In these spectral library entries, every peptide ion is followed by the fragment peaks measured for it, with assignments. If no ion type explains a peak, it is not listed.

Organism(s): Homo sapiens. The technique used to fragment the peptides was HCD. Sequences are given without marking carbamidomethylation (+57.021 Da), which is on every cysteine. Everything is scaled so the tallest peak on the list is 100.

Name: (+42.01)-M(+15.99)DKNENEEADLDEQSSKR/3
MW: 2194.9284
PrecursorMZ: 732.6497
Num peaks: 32
175.119 57 y1
187.071 13 int. AD
190.053 79 b1
201.124 23 int. DL-CO
229.118 17 int. DL
244.092 11 int. NE
244.129 22 int. DK
259.092 17 int. EE
316.114 10 int. EAD
358.688 15 y6-H2O 2+
367.694 10 y6 2+
390.245 15 y3
425.207 11 y7 2+
460.176 18 b7 2+
477.277 37 y4
481.750 17 y8 2+
605.336 50 y5
676.262 30 b5
716.367 15 y6-H2O
734.379 57 y6
773.276 12 b6-NH3
790.302 30 b6
832.385 17 y7-NH3
849.406 100 y7
902.326 11 b7-NH3
919.346 22 b7
962.491 42 y8
1048.390 12 b8
1077.519 47 y9
1148.556 42 y10
1234.450 29 b10
1277.599 13 y11
Probability: 0.99

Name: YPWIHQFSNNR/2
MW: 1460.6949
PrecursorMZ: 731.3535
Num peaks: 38
110.071 8 imm. H
136.076 27 imm. Y
159.091 37 imm. W
175.119 10 y1
233.128 23 a2
251.149 6 int. IH
256.144 11 int. PW-CO
261.123 24 b2
266.124 7 int. HQ
284.139 33 int. PW
397.223 12 int. PWI
403.203 2 y3
429.190 6 b3-H2O
447.201 36 b3
451.714 28 y7 2+
473.211 4 y4-NH3
490.238 14 y4
508.257 9 y8 2+
532.292 11 a4
534.284 5 int. PWIH
560.287 14 b4
592.783 7 y9-NH3 2+
601.299 13 y9 2+
637.306 34 y5
641.308 5 y10-NH3 2+
649.823 41 y10 2+
669.349 5 a5
697.345 6 b5
722.349 10 p-H2O 2+
722.845 20 p-NH3 2+
747.346 5 y6-H2O
748.336 8 y6-NH3
765.361 48 y6
825.407 4 b6
885.393 7 y7-NH3
902.421 100 y7
1015.507 38 y8
1201.587 33 y9
Probability: 0.99

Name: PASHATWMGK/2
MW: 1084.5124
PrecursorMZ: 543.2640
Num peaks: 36
110.072 29 imm. H
129.103 56 y1-H2O
130.086 28 y1-NH3
141.102 65 a2
147.113 47 y1
159.092 19 imm. W
169.097 59 b2
186.124 26 y2-H2O
187.108 10 y2-NH3
197.104 13 int. SH-CO
204.134 100 y2
209.103 9 int. HA
225.098 26 int. SH
256.130 25 b3
278.126 4 int. ASH-H2O
288.134 9 int. TW
296.135 19 int. ASH
310.152 4 int. HAT
335.174 42 y3
365.193 12 a4
393.188 15 b4
464.227 17 b5
521.257 21 y4
547.265 14 b6-H2O
565.267 26 b6
622.302 30 y5
675.332 6 y6-H2O
693.340 61 y6
723.358 9 a7
733.342 18 b7-H2O
751.352 21 b7
830.400 25 y7
864.385 7 b8-H2O
882.390 12 b8
917.430 44 y8
988.468 24 y9
Probability: 0.99

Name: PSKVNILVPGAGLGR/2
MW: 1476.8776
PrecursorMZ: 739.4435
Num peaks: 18
157.097 10 a2
175.119 20 y1
313.187 31 b3
394.245 18 b4-H2O
412.256 27 b4
509.273 5 b5-NH3
526.299 9 b5
610.334 7 y7-NH3
627.357 100 y7
639.383 23 b6
647.409 8 y13 2+
726.425 38 y8
752.468 14 b7
839.509 62 y9
851.534 18 b8
952.597 20 y10
1066.636 56 y11
1165.705 26 y12
Probability: 0.99

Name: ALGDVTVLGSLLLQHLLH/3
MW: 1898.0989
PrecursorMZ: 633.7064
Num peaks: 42
110.072 8 imm. H
156.077 27 y1
157.134 100 a2
171.113 2 int. LG
173.129 12 int. VT-CO
183.113 3 int. VT-H2O
185.129 38 b2
201.123 13 int. VT
240.134 3 int. LGS-H2O
242.151 6 b3
251.151 2 y2-H2O
258.145 3 int. LGS
269.161 5 y2
272.123 7 int. GDV
282.181 4 int. VTV-H2O
286.140 11 int. LGD
298.141 3 int. DVT-H2O
300.192 2 int. VTV
314.207 2 int. TVL
316.152 1 int. DVT
357.177 11 b4
357.215 3 int. VLGS
373.170 9 int. GDVT
382.245 4 y3
492.295 4 int. LLQH
519.305 12 y4
537.331 1 y9 2+
565.838 9 y10 2+
622.378 10 y11 2+
630.340 5 y5-NH3
647.363 6 y5
671.913 4 y12 2+
722.433 11 y13 2+
760.443 17 y6
857.999 8 y16 2+
858.498 10 y16 2+ isotope
873.527 14 y7
986.610 6 y8
1073.652 7 y9
1130.672 28 y10
1243.756 21 y11
1342.795 2 y12
Probability: 0.99